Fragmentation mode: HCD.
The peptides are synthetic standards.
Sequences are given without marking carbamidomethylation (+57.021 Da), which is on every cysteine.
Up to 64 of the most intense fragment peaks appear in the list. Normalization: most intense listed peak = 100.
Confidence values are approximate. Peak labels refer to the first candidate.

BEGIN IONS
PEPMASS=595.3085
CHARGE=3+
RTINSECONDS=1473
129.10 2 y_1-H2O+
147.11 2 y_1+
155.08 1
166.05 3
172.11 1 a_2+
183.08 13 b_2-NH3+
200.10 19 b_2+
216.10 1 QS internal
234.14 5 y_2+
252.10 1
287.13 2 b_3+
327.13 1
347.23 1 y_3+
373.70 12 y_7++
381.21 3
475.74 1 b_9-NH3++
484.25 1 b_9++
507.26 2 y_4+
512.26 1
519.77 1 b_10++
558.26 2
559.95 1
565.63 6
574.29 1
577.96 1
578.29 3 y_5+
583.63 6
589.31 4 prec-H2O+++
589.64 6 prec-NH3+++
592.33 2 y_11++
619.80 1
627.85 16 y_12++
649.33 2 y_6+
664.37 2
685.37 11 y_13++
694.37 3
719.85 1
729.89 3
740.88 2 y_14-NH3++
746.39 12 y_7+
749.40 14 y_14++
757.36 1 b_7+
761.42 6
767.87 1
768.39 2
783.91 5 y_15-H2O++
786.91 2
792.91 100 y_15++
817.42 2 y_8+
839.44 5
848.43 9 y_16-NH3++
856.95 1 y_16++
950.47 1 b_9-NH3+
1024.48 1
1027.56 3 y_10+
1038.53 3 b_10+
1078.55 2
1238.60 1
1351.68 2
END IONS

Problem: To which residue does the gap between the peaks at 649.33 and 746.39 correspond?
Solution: Subtraction gives 97.06, which matches the residue mass of proline (P) (97.05).

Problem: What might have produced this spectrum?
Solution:
1. AQSQDARPLAPAACISK, 99%

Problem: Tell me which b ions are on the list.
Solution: b2, b3, b7, b9 and b10.

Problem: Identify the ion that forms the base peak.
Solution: m/z 792.91 is assigned as y_15++, that is, the last 15 residues (SQDARPLAPAACISK), charge 2+.